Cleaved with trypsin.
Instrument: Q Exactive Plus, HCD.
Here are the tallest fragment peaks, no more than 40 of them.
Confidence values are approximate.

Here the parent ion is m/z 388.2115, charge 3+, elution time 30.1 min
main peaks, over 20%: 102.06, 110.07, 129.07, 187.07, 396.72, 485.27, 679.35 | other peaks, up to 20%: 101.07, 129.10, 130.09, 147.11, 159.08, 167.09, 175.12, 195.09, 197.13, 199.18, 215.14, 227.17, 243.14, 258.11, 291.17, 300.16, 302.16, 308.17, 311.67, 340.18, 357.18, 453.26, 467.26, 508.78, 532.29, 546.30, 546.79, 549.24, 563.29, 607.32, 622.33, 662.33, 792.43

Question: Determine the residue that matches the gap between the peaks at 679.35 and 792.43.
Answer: The gap amounts to 113.08; the matching residue is leucine or isoleucine (L/I) at residue mass 113.08.

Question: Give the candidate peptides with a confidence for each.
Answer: AGEILGHPPGSK (confidence 99%)

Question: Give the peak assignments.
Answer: 485.27: y5, 129.07: b2, 110.07: Imm-H, 679.35: y7, 187.07: internal-GE, 396.72: y8++, 102.06: Imm-E, 792.43: y8, 101.07: a2, 453.26: y9++, 129.10: y1-H2O, 195.09: internal-GH, 199.18: internal-IL-CO, 258.11: b3, 300.16: internal-GEI, 340.18: y7++, 467.26: y5-H2O, 311.67: y6++, 308.17: internal-LGH, 546.30: y11++, 159.08: internal-GE-CO, 243.14: y5++, 167.09: internal-GH-CO, 147.11: y1, 508.78: y10-H2O++, 130.09: y1-NH3, 622.33: y6, 662.33: y7-NH3, 227.17: internal-IL, 291.17: y3

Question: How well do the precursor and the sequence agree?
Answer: Expected m/z 388.2120; deviation -1.3 ppm.

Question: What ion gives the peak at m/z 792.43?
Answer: You are looking at y8 at m/z 792.43, which corresponds to the last 8 residues (LGHPPGSK), charge 1+.

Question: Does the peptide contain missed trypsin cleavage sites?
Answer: No.